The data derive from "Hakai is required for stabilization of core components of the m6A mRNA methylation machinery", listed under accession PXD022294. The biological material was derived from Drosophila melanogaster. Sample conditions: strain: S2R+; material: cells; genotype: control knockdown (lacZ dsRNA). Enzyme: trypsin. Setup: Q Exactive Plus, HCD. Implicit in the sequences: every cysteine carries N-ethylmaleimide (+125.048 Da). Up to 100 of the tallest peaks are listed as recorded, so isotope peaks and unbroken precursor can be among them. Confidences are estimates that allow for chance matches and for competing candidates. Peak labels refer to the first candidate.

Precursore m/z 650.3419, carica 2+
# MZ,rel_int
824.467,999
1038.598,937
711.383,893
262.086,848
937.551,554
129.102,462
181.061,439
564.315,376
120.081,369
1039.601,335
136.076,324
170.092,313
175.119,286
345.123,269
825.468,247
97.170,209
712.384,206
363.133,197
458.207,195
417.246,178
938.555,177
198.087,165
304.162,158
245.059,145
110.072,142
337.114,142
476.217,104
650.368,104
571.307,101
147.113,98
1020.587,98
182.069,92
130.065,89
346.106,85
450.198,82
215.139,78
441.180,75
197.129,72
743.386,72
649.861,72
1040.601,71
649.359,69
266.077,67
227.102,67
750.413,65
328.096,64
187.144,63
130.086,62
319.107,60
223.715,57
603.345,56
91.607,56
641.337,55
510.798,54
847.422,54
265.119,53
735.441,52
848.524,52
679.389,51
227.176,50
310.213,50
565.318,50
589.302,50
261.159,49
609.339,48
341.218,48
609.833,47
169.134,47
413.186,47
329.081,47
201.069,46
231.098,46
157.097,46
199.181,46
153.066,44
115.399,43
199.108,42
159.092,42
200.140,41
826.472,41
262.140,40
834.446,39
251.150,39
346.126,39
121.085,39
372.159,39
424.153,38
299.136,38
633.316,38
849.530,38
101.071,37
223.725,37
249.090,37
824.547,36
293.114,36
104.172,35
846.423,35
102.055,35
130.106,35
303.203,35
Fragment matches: 175.119 is y1 | 304.162 is y2 | 417.246 is y3 | 564.315 is y4 | 711.383 is y5 | 824.467 is y6 | 937.551 is y7 | 1038.598 is y8 | 262.086 is b2 | 363.133 is b3 | 476.217 is b4 | 589.302 is b5 | 1020.587 is y8-H2O | 510.798 is y8-H2O^2 | 198.087 is b2-CH4SO | 245.059 is b2-NH3 | 299.136 is b3-CH4SO | 345.123 is b3-H2O | 346.106 is b3-NH3 | 458.207 is b4-H2O | 641.337 is p-H2O^2 | 187.144 is internal TL-CO | 197.129 is internal TL-H2O | 199.181 is internal LL-CO | 215.139 is internal TL | 227.176 is internal LL | 249.090 is internal M(+15.99)T | 261.159 is internal LF | 102.055 is E immonium | 120.081 is F immonium | 121.085 is F immonium+i | 346.126 is b3-H2O+i | 565.318 is y4+i | 712.384 is y5+i | 825.468 is y6+i | 826.472 is y6+2i | 938.555 is y7+i | 1039.601 is y8+i | 1040.601 is y8+2i
Sequence: NM(+15.99)TLLFFLER - very high, 99%
Mods: oxidation on M2; Chemical formula: C60H94N14O16S; Calculated mass: 1298.6693 Da; Matched intensity: 64%; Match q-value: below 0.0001; Residues the ladder does not order: N1-M2